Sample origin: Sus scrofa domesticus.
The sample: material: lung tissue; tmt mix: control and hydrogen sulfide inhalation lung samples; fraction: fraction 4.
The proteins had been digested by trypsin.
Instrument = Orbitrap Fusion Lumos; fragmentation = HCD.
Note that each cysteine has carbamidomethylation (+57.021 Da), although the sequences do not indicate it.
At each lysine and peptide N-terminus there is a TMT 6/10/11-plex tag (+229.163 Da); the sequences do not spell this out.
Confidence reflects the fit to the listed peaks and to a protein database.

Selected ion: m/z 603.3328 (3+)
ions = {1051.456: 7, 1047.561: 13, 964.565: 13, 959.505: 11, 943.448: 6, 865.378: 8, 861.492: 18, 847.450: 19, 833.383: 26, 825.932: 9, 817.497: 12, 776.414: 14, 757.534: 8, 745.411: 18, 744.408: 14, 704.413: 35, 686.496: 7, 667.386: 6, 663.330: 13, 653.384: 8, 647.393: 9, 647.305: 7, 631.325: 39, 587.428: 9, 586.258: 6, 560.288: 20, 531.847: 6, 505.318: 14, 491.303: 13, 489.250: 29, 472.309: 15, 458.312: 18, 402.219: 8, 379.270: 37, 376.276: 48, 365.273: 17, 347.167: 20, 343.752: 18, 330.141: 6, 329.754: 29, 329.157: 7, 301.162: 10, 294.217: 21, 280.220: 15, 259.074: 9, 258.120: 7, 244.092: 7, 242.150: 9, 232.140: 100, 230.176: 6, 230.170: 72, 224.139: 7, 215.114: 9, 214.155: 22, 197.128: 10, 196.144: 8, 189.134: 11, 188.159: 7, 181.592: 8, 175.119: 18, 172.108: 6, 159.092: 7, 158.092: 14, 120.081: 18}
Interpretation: KVAWFDQQN[+0.9840]GR [0.99]
Mods: deamidation on N9 | Calculated monoisotopic mass: 1806.9783 Da | Mass error: -0.9 ppm | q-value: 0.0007 | Taxon: Sus scrofa | Precursor neutral mass: 1806.977 Da
Peak annotations: 175.12 y1; 232.14 y2; 347.17 y3; 865.38 y7; 1051.46 y8; 587.43 b1; 294.22 b1++; 686.50 b2; 343.75 b2++; 757.53 b3; 379.27 b3++; 472.31 b4++; 667.39 b7++; 158.09 y1-NH3; 215.11 y2-NH3; 329.16 y3-H2O; 330.14 y3-NH3; 586.26 y5-NH3; 120.08 immonium F; 159.09 immonium W; 230.17 intact tag